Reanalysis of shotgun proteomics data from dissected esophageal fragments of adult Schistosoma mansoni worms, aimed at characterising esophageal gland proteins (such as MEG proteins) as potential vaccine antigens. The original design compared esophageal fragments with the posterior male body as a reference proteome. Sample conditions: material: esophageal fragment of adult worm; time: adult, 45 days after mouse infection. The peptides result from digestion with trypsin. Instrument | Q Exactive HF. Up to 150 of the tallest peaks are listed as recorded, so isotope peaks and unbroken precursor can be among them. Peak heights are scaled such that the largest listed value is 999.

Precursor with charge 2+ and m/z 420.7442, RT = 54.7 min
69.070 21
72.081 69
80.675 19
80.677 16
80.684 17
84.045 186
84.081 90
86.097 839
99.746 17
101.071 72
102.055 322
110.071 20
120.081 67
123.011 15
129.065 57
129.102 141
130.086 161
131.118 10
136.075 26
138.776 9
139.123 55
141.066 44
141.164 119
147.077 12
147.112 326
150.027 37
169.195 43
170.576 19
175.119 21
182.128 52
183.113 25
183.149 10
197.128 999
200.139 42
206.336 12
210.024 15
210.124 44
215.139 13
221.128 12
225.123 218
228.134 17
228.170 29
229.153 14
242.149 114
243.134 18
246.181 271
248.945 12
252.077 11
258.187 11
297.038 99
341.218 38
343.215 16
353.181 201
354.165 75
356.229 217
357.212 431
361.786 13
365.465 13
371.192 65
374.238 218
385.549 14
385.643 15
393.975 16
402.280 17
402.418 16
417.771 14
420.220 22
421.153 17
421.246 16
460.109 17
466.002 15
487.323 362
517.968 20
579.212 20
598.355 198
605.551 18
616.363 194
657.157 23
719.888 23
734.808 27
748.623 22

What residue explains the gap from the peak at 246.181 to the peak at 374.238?
Gap of 128.057 observed, consistent with residue mass 128.059 for glutamine (Q).

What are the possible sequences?
[-17.0265]-QLEIQVK
Estimated confidence: high, 98%
Other candidates: none

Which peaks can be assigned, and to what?
72.081 -> imm V, 84.045 -> a1+, 84.081 -> imm K-NH3, 86.097 -> imm L/I, 101.071 -> imm Q, 102.055 -> imm E, 129.102 -> y1-H2O+, 130.086 -> y1-NH3+, 147.112 -> y1+, 197.128 -> a2+, 200.139 -> internal QV-CO, 215.139 -> internal LE-CO, 225.123 -> b2+, 228.134 -> internal QV, 228.170 -> y2-H2O+, 229.153 -> y2-NH3+, 242.149 -> internal IQ, 243.134 -> internal LE, 246.181 -> y2+, 341.218 -> internal IQV, 353.181 -> internal EIQ-H2O, 354.165 -> b3+, 356.229 -> y3-H2O+, 357.212 -> y3-NH3+, 371.192 -> internal EIQ, 374.238 -> y3+, 487.323 -> y4+, 598.355 -> y5-H2O+, 616.363 -> y5+

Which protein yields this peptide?
Paramyosin (A0A3Q0KIP4), residues 1771 to 1777; the same sequence is also encoded elsewhere (other genes: 2).